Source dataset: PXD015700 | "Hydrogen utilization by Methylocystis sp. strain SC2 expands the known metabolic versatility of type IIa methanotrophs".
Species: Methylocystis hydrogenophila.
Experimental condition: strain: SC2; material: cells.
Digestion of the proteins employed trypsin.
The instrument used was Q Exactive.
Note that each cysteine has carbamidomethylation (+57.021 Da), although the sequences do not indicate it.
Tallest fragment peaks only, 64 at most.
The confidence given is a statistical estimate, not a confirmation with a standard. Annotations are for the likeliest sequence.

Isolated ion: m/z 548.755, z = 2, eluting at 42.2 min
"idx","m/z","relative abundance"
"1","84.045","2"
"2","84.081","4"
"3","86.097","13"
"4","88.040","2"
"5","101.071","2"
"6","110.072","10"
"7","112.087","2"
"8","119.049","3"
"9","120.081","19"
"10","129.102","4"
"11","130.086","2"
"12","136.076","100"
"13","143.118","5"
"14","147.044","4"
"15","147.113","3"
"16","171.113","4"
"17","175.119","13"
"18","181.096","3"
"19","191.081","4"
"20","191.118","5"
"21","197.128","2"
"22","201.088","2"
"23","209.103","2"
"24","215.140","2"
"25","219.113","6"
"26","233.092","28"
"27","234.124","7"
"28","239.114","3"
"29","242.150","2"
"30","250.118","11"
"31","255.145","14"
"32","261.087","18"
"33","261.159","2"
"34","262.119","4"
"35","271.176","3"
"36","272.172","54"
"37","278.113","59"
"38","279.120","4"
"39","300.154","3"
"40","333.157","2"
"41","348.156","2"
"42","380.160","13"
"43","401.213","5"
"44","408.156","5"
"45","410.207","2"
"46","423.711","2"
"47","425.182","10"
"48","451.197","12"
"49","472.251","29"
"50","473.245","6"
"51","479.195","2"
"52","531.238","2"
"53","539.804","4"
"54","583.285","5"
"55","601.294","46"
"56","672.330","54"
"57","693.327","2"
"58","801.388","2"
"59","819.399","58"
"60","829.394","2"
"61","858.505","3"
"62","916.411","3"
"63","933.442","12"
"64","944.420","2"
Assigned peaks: 84.045 [immonium E-H2O], 112.087 [immonium R-NH3], 120.081 [immonium F], 136.076 [immonium Y], 175.119 [y1], 191.118 [internal FA-CO], 201.088 [internal AE], 219.113 [internal FA], 234.124 [internal NF-CO], 250.118 [a2], 255.145 [y2-NH3], 261.087 [b2-NH3], 262.119 [internal NF], 272.172 [y2], 278.113 [b2], 333.157 [internal NFA], 348.156 [internal FAE], 401.213 [y3], 408.156 [b3-NH3], 410.207 [y7++], 425.182 [b3], 472.251 [y4], 479.195 [b4-NH3], 583.285 [y5-H2O], 601.294 [y5], 672.330 [y6], 801.388 [y7-H2O], 819.399 [y7], 916.411 [y8-NH3], 933.442 [y8]
Suggested sequence: YNFAEAEPR (0.99)
Modifications: none; Calculated monoisotopic mass: 1095.4985 Da; Intensity explained: 77%; Bonds covered: 8 of 8; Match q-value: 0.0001; From protein: Leucine--tRNA ligase (leuS, A0A3G8M1A8)